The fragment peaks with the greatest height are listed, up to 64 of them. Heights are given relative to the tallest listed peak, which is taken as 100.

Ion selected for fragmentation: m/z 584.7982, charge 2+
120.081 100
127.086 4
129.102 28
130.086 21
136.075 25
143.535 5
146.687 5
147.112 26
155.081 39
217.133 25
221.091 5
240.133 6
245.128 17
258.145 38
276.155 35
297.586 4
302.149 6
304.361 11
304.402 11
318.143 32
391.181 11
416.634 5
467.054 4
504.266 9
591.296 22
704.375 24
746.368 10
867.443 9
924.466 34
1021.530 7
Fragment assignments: 120.081 [Imm-F] | 127.086 [internal-PG-CO] | 129.102 [y1-H2O] | 130.086 [y1-NH3] | 136.075 [Imm-Y] | 147.112 [y1] | 155.081 [internal-PG] | 217.133 [a2] | 221.091 [internal-GY] | 245.128 [b2] | 258.145 [y2-H2O] | 276.155 [y2] | 302.149 [b3] | 318.143 [internal-PGY] | 391.181 [y3] | 504.266 [y4] | 591.296 [y5] | 704.375 [y6] | 867.443 [y7] | 924.466 [y8]
Interpretation: FPGYLSLDEK - 99%
Modifications: none; Formula: C55H81N11O17; Mass error: +0.6 ppm; Bonds covered: 8 of 9; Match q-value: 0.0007; Residues whose order the peaks leave open: F1-P2

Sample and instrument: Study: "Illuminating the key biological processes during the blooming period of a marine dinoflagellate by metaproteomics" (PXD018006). This one is from Prorocentrum donghaiense. The sample: material: cells (field phytoplankton); setting: coastal sea, dinoflagellate bloom area; extract: tryptic peptides, high-pH reversed-phase fraction. Digestion protease: trypsin. MS/MS on Q Exactive HF, fragmentation by HCD.